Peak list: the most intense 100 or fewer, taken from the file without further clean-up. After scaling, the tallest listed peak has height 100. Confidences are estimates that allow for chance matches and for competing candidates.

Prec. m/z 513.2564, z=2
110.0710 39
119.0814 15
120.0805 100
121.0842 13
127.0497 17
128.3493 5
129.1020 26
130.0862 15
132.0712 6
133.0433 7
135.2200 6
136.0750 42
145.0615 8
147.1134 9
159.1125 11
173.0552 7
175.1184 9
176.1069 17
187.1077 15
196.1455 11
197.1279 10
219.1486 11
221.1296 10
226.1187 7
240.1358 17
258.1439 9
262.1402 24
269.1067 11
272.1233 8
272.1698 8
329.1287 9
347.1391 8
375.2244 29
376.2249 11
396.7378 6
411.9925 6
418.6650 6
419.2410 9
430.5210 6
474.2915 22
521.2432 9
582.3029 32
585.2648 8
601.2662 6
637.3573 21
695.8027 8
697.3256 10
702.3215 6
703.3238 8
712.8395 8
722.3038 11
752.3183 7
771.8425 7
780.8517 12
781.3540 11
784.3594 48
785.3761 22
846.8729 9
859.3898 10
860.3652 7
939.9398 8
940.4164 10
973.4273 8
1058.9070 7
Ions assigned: 175.1184 = y1 +R; 272.1698 = y2 +P; 419.2410 = y3 +F; 582.3029 = y4 +Y; 697.3256 = y5 +D; 784.3594 = y6 +S; 120.0805 = immonium F; 136.0750 = immonium Y; 121.0842 = immonium F M+1
Proposed peptides:
  QISDYFPR | firm, 99%
PTMs: none
Elemental formula: C47H68N12O14
Matched intensity: 30%
Cleavages seen: 6 of 7
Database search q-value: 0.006
Neutral mass: 1024.498 Da

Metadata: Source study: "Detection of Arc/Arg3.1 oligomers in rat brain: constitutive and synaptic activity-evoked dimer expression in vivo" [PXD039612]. Species sampled: Rattus norvegicus. The proteins were cleaved with trypsin. Instrument: Orbitrap Exploris 480; fragmentation: HCD.